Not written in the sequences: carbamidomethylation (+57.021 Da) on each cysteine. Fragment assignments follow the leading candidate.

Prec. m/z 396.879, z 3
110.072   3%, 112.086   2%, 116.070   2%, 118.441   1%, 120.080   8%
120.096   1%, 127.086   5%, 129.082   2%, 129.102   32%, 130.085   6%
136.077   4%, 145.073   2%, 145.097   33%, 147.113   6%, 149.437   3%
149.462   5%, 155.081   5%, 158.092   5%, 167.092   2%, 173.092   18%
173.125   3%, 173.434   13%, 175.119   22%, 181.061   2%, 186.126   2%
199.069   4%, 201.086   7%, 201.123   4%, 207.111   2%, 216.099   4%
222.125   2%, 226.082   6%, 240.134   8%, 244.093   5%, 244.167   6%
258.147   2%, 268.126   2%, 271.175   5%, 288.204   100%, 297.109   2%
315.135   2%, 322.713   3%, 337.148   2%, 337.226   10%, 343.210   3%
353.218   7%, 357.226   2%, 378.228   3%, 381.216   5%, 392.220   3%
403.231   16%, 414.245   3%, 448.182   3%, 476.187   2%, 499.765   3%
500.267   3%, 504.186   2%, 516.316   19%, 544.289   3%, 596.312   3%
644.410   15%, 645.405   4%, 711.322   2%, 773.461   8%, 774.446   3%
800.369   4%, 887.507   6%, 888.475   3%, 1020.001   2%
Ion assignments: 175.119 y(1) +R | 288.204 y(2) +I | 403.231 y(3) +D | 516.316 y(4) +I | 644.410 y(5) +K | 322.713 y(5)²⁺ | 773.461 y(6) +E | 887.507 y(7) +N | 544.289 y(9)²⁺ +AE | 173.092 b(2) +TA | 158.092 y(1)-NH3 | 271.175 y(2)-NH3 | 378.228 y(6)-H2O²⁺ | 499.765 y(8)-H2O²⁺ | 500.267 y(8)-NH3²⁺ | 155.081 b(2)-H2O | 145.097 a(2) | 201.086 internal AE | 216.099 internal EN-CO | 226.082 internal EN-H2O | 240.134 internal EK-H2O | 244.093 internal EN | 258.147 internal EK | 112.086 immonium R-NH3
Best hit: TAENEKIDIR, confident, 99%
Modifications: none | Molecular formula: C49H85N15O19 | Calculated mass: 1187.6146 Da | Share of listed intensity explained: 62% | Source protein: Urocanate reductase (HMPREF0397_1462, D5RE27) | Observed mass: 1187.615 Da

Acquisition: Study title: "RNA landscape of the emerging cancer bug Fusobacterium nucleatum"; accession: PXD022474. The material is from Fusobacterium nucleatum subsp. nucleatum ATCC 23726. Conditions of this sample: strain: ATCC 23726. Enzyme used for proteolysis: trypsin. Acquired on Orbitrap Fusion with HCD.